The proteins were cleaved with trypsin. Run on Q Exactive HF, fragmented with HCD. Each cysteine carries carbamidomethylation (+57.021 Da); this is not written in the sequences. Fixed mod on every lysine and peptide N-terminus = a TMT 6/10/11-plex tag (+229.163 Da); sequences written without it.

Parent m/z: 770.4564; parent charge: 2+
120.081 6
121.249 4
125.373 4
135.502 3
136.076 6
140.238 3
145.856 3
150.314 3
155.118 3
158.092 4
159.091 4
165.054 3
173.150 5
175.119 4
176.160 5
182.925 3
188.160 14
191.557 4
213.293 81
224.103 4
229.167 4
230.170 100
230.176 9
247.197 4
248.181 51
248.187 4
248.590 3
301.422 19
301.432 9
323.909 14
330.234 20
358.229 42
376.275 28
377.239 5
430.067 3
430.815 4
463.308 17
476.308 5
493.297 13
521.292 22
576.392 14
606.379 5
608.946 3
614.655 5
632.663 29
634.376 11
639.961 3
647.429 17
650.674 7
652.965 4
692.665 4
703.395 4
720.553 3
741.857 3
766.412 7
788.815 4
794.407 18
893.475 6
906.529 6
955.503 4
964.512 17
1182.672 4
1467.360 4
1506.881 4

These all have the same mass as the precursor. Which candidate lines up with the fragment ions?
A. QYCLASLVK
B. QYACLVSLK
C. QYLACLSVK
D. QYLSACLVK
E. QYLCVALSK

The answer is E, QYLCVALSK.

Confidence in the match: 0.99
Ions assigned: tag ion = 230.170 | b1 = 358.229 | y1 = 376.275 | b2 = 521.292 | a1 = 330.234 | b4 = 794.407 | y2 = 463.308 | b6 = 964.512 | y4 = 647.429 | y3 = 576.392 | a2 = 493.297 | b3 = 634.376 | a4 = 766.412 | y6 = 906.529 | Imm-Y = 136.076 | b5 = 893.475 | a3 = 606.379 | y8 = 1182.672